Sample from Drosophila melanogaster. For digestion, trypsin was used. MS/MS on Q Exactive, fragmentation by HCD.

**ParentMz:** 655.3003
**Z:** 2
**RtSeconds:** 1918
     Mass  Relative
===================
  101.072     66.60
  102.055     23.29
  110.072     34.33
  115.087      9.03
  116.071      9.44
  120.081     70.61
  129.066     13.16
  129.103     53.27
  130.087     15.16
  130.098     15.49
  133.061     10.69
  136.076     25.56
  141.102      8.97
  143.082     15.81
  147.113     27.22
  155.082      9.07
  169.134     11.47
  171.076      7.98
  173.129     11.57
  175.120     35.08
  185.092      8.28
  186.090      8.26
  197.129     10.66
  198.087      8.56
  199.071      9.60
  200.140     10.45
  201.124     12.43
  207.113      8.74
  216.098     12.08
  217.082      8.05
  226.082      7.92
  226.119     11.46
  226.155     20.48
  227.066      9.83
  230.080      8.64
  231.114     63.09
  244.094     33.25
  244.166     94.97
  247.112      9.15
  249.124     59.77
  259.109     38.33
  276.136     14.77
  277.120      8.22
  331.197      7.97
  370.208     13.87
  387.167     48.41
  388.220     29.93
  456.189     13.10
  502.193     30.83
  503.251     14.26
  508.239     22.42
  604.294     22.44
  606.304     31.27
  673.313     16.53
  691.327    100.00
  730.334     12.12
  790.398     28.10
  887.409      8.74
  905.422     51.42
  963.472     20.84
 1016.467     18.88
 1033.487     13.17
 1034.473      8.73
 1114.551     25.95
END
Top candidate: EFQDVSTDGSPK (0.99)
Calculated mass: 1308.5834 Da | Bond coverage: 10 of 11 | Precursor neutral mass: 1308.586 Da | Order not fixed by the main ion series: E1-F2
Fragment annotation: 101.072 immonium Q; 102.055 a1; 120.081 immonium F; 129.103 y1-H2O; 130.087 y1-NH3; 147.113 y1; 185.092 int(SP); 199.071 int(TD-H2O); 216.098 int(QD-CO); 217.082 int(TD); 226.155 y2-H2O; 244.094 int(QD); 244.166 y2; 249.124 a2; 259.109 b2-H2O; 276.136 int(FQ); 277.120 b2; 331.197 y3; 370.208 y4-H2O; 387.167 b3-H2O; 388.220 y4; 502.193 b4-H2O; 503.251 y5; 508.239 y10-H2O^2+; 604.294 y6; 673.313 y7-H2O; 691.327 y7; 790.398 y8; 887.409 y9-H2O; 905.422 y9; 1016.467 y10-NH3; 1033.487 y10